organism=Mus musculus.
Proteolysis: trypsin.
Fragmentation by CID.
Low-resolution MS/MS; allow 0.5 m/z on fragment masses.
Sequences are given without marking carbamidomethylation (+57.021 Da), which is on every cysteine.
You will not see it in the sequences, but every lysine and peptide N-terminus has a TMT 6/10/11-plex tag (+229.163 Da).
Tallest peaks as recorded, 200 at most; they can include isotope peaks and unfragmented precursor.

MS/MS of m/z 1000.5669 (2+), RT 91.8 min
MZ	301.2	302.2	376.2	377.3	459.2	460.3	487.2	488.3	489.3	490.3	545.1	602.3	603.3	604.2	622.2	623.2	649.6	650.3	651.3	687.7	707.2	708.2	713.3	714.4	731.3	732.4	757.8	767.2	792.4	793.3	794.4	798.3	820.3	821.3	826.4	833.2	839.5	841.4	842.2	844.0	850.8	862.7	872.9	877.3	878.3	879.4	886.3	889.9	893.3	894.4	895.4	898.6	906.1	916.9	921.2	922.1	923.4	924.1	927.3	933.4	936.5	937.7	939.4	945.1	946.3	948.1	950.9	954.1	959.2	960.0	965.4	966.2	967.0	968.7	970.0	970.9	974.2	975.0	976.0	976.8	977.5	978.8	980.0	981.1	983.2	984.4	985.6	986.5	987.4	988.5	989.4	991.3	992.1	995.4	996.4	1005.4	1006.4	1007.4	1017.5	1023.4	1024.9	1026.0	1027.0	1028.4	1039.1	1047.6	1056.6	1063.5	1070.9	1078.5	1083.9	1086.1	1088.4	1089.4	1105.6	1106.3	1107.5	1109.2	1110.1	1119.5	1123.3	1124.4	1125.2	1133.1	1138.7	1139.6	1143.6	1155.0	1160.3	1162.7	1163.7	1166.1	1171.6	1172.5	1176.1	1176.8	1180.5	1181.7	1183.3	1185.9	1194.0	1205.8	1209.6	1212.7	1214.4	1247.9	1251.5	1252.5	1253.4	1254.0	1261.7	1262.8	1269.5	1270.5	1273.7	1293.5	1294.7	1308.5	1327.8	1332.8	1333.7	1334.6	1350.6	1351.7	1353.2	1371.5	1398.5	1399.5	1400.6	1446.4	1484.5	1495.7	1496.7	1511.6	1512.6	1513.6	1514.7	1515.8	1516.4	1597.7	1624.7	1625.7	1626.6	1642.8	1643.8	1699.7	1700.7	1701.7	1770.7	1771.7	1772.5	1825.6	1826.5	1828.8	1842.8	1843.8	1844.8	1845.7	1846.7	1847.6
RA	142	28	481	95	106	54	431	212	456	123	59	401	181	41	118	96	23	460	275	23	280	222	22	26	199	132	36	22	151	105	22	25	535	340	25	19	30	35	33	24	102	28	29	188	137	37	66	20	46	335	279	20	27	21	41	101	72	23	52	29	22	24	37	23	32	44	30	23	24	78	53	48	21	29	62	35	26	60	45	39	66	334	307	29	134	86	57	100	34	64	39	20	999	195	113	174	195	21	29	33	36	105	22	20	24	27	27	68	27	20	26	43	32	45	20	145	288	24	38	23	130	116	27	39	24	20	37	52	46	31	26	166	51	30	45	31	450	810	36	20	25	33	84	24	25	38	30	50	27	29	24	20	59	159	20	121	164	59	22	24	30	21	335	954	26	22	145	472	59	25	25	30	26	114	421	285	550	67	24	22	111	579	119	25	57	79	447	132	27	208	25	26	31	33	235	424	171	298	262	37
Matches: {"AWYGLGQTYEILK": 0.99}
Modified residues: only the fixed ones | Chemical formula: C90[13C]8H148N18[15N]2O24 | Calculated monoisotopic mass: 1999.1184 Da | Precursor error: +0.4 ppm | Bond coverage: 12 of 12 | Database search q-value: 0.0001 | Organism: Mus musculus | Measured neutral mass: 1999.119 Da
Fragment assignments:
301.2	b1
376.2	y1
377.3	y1 iso1
459.2	a2
487.2	b2
489.3	y2
490.3	y2 iso1
602.3	y3
603.3	y3 iso1
622.2	a3
650.3	b3
707.2	b4
731.3	y4
792.4	a5
820.3	b5
821.3	b5 iso1
877.3	b6
894.4	y5
995.4	y6
996.4	y6 iso1
1005.4	b7
1089.4	b8-17
1105.6	y7-18
1106.3	b8
1123.3	y7
1124.4	y7 iso1
1180.5	y8
1251.5	b9-18
1252.5	b9-17
1253.4	b9-17 iso1
1269.5	b9
1293.5	y9
1350.6	y10
1398.5	b10
1511.6	b11
1624.7	b12